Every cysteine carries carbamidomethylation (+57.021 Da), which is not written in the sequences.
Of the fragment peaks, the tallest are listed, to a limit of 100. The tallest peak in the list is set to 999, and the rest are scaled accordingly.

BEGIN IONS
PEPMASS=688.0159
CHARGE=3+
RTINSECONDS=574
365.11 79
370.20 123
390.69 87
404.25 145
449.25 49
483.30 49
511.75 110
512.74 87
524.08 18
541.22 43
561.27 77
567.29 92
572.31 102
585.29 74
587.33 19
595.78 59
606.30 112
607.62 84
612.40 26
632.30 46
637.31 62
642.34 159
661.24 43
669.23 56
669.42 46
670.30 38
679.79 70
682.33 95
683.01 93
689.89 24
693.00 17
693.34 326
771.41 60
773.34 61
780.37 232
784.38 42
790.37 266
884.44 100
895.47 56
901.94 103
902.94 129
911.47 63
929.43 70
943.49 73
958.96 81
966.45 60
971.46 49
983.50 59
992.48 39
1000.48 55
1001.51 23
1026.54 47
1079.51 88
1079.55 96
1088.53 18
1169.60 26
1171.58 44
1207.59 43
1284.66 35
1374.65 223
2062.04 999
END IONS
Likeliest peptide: LQQLKDEQGELSSSDEKK
Estimated probability: 99%
PTMs: none; Chemical formula: C85H144N24O35; Theoretical neutral mass: 2061.0226 Da; Mass error: +1.6 ppm; Cleavages seen: 10 of 17; Order not fixed by the main ion series: L1-Q3, K5-E7, S14-D15, E16-K18
Assigned peaks: 404.25 (y3); 606.30 (y5); 693.34 (y6); 780.37 (y7); 390.69 (y7^2); 511.75 (y9^2); 1079.51 (y10); 1207.59 (y11); 790.37 (y14^2); 370.20 (b3); 483.30 (b4); 983.50 (b8); 1169.60 (b10); 585.29 (b10^2); 595.78 (y11-17^2); 901.94 (y16-18^2); 966.45 (y17-17^2); 682.33 (precursor-17^3)

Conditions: The sample was taken from Nicotiana benthamiana. The sample: material: leaf; treatment: TurboID-EYFP-p14 (bait); extract: streptavidin enrichment of biotinylated proteins; dose: 200 µM biotin; time: 40 h post-infiltration plus 6 h biotin; method: timsTOF Pro 2, DDA. Protease used: trypsin.